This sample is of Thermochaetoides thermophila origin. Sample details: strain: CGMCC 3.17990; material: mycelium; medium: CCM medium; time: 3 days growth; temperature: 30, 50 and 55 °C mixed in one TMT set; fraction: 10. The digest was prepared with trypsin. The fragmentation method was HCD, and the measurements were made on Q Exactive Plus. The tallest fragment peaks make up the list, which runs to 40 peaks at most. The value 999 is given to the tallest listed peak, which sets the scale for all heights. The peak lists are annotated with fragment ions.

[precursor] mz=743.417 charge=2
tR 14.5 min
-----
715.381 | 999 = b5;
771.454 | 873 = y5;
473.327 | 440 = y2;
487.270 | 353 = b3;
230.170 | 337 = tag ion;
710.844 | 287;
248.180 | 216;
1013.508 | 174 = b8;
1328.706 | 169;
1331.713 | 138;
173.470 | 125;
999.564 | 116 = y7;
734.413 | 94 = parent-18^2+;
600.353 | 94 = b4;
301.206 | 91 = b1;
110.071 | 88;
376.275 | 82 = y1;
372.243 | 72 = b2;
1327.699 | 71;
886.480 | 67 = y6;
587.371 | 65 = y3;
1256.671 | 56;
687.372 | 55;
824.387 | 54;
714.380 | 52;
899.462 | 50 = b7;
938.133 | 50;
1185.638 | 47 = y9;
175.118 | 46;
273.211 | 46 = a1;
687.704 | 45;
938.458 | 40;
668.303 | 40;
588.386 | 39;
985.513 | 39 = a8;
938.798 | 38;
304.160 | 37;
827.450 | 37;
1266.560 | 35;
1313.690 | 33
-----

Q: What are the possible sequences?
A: (tmt)-AADLDPSNPK(tmt) 99%

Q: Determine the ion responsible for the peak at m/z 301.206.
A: Assignment for m/z 301.206: b1, i.e. the first residue (A), charge 1+.

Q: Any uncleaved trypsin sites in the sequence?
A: Zero.